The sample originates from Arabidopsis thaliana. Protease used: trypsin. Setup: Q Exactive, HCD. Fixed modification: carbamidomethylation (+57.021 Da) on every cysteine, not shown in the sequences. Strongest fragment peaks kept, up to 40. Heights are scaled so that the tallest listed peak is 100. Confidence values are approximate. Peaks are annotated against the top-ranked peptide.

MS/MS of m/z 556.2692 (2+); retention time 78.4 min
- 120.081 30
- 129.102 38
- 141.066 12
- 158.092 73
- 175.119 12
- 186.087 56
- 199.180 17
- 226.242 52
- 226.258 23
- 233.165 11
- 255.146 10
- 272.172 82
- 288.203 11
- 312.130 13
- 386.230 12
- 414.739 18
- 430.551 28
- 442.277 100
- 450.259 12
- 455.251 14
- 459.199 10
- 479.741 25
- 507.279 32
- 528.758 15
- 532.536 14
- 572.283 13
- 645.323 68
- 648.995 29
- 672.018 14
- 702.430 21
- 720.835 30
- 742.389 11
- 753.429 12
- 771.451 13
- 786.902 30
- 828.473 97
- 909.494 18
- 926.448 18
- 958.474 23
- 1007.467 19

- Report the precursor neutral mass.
  Using (m/z − 1.00728) × 2, the mass is 1110.524 Da.

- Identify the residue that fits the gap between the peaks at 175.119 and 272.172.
  Difference 97.053, in line with proline (P) (residue mass 97.053).

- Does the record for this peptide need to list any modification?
  Yes, phosphorylation on S4.

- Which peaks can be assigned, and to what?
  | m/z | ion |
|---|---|
| 120.081 | imm F |
| 158.092 | a2 |
| 175.119 | y1 |
| 186.087 | b2 |
| 255.146 | y2-NH3 |
| 272.172 | y2 |
| 312.130 | b4-H3PO4 |
| 386.230 | y7-H3PO4 2+ |
| 414.739 | y8-H3PO4 2+ |
| 442.277 | y4 |
| 450.259 | y9-H3PO4 2+ |
| 459.199 | b5-H3PO4 |
| 507.279 | prec-H3PO4 2+ |
| 572.283 | b6-H3PO4 |
| 702.430 | y6 |
| 742.389 | b8-H3PO4 |
| 771.451 | y7-H3PO4 |
| 828.473 | y8-H3PO4 |
| 926.448 | y8 |

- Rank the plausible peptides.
  NAGS[Phospho]FIGIPR
How sure: 99%
Also possible: none found

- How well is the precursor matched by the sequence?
  The theoretical value, m/z 556.2684, yields a relative error of +1.4 ppm.

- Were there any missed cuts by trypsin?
  None present.

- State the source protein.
  F20P5.10 protein (F20P5.10, O04528), residues 222 to 231; it is shared, with other genes numbering 3.